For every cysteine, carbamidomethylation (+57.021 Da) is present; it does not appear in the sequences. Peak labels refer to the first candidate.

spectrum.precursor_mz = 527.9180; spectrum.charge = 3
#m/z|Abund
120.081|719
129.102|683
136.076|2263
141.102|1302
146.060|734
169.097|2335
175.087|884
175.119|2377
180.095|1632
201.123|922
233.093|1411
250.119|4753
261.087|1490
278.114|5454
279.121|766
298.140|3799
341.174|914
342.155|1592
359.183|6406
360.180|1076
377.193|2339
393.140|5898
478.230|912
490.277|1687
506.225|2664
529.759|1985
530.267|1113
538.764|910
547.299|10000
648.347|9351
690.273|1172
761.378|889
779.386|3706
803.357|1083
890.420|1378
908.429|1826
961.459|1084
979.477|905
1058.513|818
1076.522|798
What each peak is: 175.119 y1; 377.193 y2; 490.277 y3; 547.299 y4; 648.347 y5; 779.386 y6; 908.429 y7; 1076.522 y9; 538.764 y9++; 278.114 b2; 393.140 b3; 506.225 b4; 803.357 b7; 359.183 y2-H2O; 530.267 y4-NH3; 761.378 y6-H2O; 890.420 y7-H2O; 961.459 y8-H2O; 1058.513 y9-H2O; 529.759 y9-H2O++; 261.087 b2-NH3; 250.119 a2; 478.230 a4; 141.102 PA-CO internal; 169.097 PA internal; 233.093 MT internal; 298.140 PAE internal; 136.076 imm. Y
First choice: NYDIPAEMTGLW[Oxidation]R (99%)
Mods: oxidation on W12
Calculated mass: 1580.7293 Da
Mass error: +1.8 ppm
Cleavages seen: 10 of 12
Observed mass: 1580.732 Da
Order not fixed by the main ion series: N1-Y2, P5-A6

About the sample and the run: The sample material stems from Homo sapiens. Peptides were generated by digestion with trypsin. Peptide fragmentation: HCD.